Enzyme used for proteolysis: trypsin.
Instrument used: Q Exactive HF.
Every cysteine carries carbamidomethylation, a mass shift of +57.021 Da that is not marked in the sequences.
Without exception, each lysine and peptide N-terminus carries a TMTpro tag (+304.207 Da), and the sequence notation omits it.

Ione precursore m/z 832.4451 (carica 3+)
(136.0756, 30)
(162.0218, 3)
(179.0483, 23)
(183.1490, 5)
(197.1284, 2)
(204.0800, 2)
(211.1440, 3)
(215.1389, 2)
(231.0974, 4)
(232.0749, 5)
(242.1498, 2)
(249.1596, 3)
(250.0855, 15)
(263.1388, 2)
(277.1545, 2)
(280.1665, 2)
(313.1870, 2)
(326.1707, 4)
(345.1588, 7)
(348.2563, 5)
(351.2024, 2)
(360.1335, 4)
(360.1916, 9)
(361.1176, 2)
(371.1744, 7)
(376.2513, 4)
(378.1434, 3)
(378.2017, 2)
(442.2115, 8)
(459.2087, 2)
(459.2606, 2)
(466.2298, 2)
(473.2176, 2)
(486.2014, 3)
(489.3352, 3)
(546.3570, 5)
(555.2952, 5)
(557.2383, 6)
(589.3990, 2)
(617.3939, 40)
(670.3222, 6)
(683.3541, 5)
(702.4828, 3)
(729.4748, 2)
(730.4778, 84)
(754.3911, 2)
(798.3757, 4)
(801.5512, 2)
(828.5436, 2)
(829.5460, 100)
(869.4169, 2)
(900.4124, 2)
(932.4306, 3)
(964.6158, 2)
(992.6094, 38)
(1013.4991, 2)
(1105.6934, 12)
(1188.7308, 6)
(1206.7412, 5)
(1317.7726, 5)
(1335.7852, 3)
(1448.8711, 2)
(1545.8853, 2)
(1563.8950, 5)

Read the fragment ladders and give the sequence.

Converting the precursor at m/z 832.4451 (3+) to neutral mass gives 2494.313 Da.

We read the y series from the C-terminus, starting from water plus a proton (19.018):
y1 179.0483: +160.0305 = C(+57.02)
y2 250.0855: +71.0372 = A
y3 378.1434: +128.0579 = Q
y? 932.4306: +554.2872 = an unread stretch
The last y ion falls 1562.89 short of MH+, which corresponds to an unread stretch

b series, reading in from the N-terminus, initial value a proton (1.007):
b1 376.2513: +375.2440 = A with the terminal +304.21
b2 489.3352: +113.0839 = L/I
b3 546.3570: +57.0218 = G
b4 617.3939: +71.0369 = A
b5 730.4778: +113.0839 = L/I
b6 829.5460: +99.0682 = V
b7 992.6094: +163.0634 = Y
b8 1105.6934: +113.0840 = L/I
b9 1206.7412: +101.0478 = T
b10 1335.7852: +129.0440 = E
b11 1448.8711: +113.0859 = L/I
b12 1563.8950: +115.0239 = D

Reading, N- to C-terminus: ALGALVYLTELD[gap 554.2872]QAC (unresolved stretches are given as masses). Each L may be isoleucine.

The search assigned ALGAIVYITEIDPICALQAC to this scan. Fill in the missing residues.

Gap 554.2872 -> PIC(+57.02)AL (554.289)
Its calculated mass is 2494.314 Da, and the precursor gives 2494.313.

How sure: very strong
Ion assignments: 179.05 = y1 | 250.09 = y2 | 378.14 = y3 | 932.43 = y8 | 376.25 = b1 | 489.34 = b2 | 546.36 = b3 | 617.39 = b4 | 730.48 = b5 | 829.55 = b6 | 992.61 = b7 | 1105.69 = b8 | 1206.74 = b9 | 1335.79 = b10 | 1448.87 = b11 | 1563.90 = b12 | 232.07 = y2-H2O | 360.13 = y3-H2O | 361.12 = y3-NH3 | 473.22 = y4-H2O | 1188.73 = b9-H2O | 1317.77 = b10-H2O | 1545.89 = b12-H2O | 348.26 = a1 | 589.40 = a4 | 702.48 = a5 | 801.55 = a6 | 964.62 = a7 | 183.15 = PI-CO internal | 197.13 = IT-H2O internal | 211.14 = PI internal | 215.14 = IT internal | 231.10 = TE internal | 242.15 = LQ internal | 249.16 = YI-CO internal | 263.14 = VY internal | 277.15 = YI internal | 313.19 = ALQ internal | 326.17 = IDP internal | 345.16 = ICA internal | 360.19 = YIT-H2O internal | 371.17 = PIC internal | 378.20 = YIT internal | 442.21 = PICA internal | 459.21 = TEID internal | 486.20 = DPIC internal | 555.30 = PICAL internal | 683.35 = PICALQ internal | 136.08 = Y immonium